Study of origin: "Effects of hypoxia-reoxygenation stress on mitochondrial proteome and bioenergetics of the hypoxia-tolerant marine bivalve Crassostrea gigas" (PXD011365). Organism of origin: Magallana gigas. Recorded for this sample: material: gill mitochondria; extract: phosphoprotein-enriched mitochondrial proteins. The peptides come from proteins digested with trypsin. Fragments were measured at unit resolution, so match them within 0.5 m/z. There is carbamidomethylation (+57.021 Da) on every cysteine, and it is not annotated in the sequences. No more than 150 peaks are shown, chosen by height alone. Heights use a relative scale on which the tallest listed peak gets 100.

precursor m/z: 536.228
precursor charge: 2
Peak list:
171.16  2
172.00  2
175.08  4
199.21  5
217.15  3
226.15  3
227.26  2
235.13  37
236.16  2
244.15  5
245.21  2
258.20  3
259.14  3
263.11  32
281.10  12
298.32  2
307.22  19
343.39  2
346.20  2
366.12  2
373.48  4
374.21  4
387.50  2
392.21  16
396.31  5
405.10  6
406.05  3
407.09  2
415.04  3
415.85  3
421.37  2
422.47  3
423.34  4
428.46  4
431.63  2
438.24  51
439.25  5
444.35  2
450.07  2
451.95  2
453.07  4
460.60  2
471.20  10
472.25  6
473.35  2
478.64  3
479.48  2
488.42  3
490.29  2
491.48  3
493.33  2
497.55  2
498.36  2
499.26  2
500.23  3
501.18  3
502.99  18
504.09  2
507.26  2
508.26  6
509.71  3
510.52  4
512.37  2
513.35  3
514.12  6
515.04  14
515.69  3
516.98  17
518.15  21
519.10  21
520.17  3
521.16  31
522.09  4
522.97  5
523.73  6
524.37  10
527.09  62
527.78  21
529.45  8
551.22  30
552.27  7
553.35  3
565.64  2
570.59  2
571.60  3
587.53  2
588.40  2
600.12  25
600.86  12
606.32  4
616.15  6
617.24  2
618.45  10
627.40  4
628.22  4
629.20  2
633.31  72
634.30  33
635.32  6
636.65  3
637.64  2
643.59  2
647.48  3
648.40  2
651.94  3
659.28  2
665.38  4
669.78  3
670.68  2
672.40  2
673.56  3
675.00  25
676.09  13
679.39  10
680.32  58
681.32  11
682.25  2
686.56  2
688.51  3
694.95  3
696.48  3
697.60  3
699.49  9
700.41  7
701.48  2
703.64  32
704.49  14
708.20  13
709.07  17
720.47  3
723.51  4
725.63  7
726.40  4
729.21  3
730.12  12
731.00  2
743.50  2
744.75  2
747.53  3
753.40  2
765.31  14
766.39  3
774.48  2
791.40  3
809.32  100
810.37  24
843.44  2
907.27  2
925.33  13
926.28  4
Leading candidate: DFEEIMCK (0.99)
Chemical formula: C45H70N10O16S2; Share of listed intensity explained: 40%; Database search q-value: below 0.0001; Neutral mass: 1070.441 Da
Fragment assignments: 809.32: y6 | 527.09: prec-H2O^2+ | 680.32: y5 | 438.24: y3 | 235.13: a2 | 263.11: b2 | 521.16: b4 | 551.22: y4 | 810.37: y6 isotope | 307.22: y2 | 392.21: b3 | 765.31: b6 | 925.33: b7 | 681.32: y5 isotope | 552.27: y4 isotope | 439.25: y3 isotope | 926.28: b7 isotope | 522.09: b4 isotope | 791.40: y6-H2O | 766.39: b6 isotope